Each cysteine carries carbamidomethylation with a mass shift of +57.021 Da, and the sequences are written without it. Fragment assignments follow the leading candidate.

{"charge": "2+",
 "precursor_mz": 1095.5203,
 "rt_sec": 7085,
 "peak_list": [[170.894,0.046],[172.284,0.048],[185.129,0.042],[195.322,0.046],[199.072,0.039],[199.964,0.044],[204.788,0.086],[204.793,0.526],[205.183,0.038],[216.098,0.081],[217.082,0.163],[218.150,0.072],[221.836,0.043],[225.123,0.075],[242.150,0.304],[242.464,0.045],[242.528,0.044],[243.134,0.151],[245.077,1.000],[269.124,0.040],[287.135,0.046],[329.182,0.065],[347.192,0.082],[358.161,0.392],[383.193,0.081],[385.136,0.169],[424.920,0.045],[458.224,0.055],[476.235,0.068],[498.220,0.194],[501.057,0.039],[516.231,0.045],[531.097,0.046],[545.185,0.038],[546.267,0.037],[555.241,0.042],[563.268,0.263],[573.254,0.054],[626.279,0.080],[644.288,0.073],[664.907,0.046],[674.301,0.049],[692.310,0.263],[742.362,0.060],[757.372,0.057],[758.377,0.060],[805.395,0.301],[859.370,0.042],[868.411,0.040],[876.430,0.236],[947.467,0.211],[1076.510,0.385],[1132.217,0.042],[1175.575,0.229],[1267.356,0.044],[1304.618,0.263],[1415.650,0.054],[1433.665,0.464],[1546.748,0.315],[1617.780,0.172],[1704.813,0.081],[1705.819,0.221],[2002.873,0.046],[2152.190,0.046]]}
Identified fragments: 185.13 [internal AL], 216.10 [internal QS], 217.08 [a2], 218.15 [y2], 225.12 [internal EL-H2O], 242.15 [internal LQ], 243.13 [internal EL], 245.08 [b2], 269.12 [internal QSA-H2O], 287.14 [internal QSA], 329.18 [y3-H2O], 347.19 [y3], 358.16 [b3], 458.22 [y4-H2O], 476.24 [y4], 555.24 [b5-H2O], 563.27 [y5], 573.25 [b5], 626.28 [b6-H2O], 644.29 [b6], 674.30 [y6-H2O], 692.31 [y6], 757.37 [b7], 805.40 [y7], 868.41 [b8-H2O], 876.43 [y8], 947.47 [y9], 1076.51 [y10], 1175.58 [y11], 1304.62 [y12], 1415.65 [y13-H2O], 1433.67 [y13], 1546.75 [y14], 1617.78 [y15], 1704.81 [y16]
Putative IDs: {"DELQSALEEVEAALESEEAK": "99%"}
Molecular formula: C91H148N22O40
Monoisotopic mass: 2189.0223 Da
Precursor mass error: +1.7 ppm
Intensity explained: 73%
Bond coverage: 17 of 19
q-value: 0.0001
Precursor neutral mass: 2189.026 Da

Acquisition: Protein digestion was performed with trypsin. The measurements were made on Q Exactive.